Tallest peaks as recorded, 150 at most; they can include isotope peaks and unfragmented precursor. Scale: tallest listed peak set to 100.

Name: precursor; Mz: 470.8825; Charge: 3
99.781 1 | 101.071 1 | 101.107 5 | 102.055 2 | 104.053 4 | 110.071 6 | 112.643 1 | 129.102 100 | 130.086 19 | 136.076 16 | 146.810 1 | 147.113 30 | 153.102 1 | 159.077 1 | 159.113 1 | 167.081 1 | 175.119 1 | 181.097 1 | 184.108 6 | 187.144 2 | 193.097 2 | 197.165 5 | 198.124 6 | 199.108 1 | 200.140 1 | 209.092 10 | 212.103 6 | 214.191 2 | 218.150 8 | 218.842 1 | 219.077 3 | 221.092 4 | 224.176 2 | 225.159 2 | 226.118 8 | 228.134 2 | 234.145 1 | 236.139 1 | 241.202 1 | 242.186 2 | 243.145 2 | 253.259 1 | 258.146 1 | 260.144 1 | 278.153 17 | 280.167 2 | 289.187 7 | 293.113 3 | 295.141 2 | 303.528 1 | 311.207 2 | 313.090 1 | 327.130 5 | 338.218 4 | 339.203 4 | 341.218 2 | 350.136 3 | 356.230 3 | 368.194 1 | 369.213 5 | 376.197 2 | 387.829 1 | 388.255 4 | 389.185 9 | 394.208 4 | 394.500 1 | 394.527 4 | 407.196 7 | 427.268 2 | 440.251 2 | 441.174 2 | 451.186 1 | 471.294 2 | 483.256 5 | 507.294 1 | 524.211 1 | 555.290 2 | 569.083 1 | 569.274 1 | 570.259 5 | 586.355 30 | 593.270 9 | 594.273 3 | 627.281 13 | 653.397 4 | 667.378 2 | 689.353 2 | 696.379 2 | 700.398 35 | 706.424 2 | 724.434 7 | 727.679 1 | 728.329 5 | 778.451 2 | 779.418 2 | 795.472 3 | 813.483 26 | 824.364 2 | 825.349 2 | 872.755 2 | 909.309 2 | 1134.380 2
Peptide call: NKPNDNTGYEMK [very high, 99%]
PTMs: none; Chemical formula: C58H91N17O22S; Calculated mass: 1409.6245 Da; Mass error: +0.8 ppm; Intensity explained: 46%; Bond coverage: 7 of 11; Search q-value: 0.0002; Protein match: Amino acid transporter (A0A3Q0KCR1); Position in protein: 18-29; Neutral mass: 1409.626 Da
Assignments:
101.107  K immonium
102.055  E immonium
104.053  M immonium
129.102  y1-H2O+
130.086  y1-NH3+
136.076  Y immonium
147.113  y1+
226.118  b2-NH3+
243.145  b2+
260.144  y2-H2O+
278.153  y2+
327.130  PND internal
350.136  GYE internal
389.185  y3-H2O+
407.196  y3+
441.174  PNDN internal
570.259  y4+
627.281  y5+
728.329  y6+
825.349  y7-NH3+
Likely interfering peptide: KLNPTVAAK [z=2] - y2+ 218.150, b2+ 242.186, y3+ 289.187, b3+ 356.230, y4+ 388.255, y6+ 586.355, b6+ 653.397, y7+ 700.398, b7+ 724.434, b8+ 795.472, y8+ 813.483

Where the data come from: The sample derives from Schistosoma mansoni. The sample: material: esophageal fragment; time: adult, 45 days after mouse infection. The protein sample was treated with trypsin for digestion.